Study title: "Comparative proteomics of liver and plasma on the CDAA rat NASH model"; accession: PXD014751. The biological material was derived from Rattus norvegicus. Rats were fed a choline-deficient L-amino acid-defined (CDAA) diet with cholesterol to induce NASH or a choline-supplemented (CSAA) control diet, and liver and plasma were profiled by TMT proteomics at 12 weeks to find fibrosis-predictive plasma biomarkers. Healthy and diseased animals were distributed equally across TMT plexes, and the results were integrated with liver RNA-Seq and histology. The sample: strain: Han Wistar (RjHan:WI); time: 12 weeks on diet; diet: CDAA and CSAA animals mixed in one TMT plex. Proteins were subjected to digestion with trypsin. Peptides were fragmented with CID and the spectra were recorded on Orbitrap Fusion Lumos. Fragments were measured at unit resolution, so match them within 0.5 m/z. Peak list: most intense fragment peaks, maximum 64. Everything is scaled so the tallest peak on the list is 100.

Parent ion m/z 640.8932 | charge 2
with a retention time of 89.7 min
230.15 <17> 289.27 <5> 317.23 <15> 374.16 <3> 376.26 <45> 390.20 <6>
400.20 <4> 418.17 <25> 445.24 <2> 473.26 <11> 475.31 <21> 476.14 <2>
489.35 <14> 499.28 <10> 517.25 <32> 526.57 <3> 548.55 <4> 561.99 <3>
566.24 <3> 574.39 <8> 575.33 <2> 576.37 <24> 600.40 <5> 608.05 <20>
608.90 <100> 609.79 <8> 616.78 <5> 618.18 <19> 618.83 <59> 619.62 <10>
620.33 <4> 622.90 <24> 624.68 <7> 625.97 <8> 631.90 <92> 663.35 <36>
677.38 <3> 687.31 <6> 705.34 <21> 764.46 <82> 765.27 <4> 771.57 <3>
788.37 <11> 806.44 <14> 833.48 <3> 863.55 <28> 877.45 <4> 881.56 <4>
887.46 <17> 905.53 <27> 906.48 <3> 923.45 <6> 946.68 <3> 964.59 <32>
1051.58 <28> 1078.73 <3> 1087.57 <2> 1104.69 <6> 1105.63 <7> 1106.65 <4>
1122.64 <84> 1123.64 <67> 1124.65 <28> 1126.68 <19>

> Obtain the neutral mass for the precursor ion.
Subtract 1.00728 from the m/z and multiply the result by 2: 1279.772 Da.

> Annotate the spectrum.
631.90 is precursor-H2O^2+ | 764.46 is y5 | 376.26 is y1 | 663.35 is y4 | 517.25 is b3 | 964.59 is y7 | 863.55 is y6 | 905.53 is b7 | 418.17 is b2 | 576.37 is y3 | 475.31 is y2 | 705.34 is b5 | 887.46 is b7-H2O | 317.23 is b1 | 806.44 is b6 | 489.35 is a3 | 788.37 is b6-H2O | 499.28 is b3-H2O | 687.31 is b5-H2O | 390.20 is a2 | 600.40 is b4-H2O | 289.27 is a1 | 765.27 is y5 isotope | 400.20 is b2-H2O | 946.68 is y7-H2O | 677.38 is a5 | 906.48 is b7 isotope | 476.14 is y2 isotope

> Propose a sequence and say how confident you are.
#1 [TMT6plex]-STVTSTVK[TMT6plex] [0.99]

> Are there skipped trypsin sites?
Count: 0.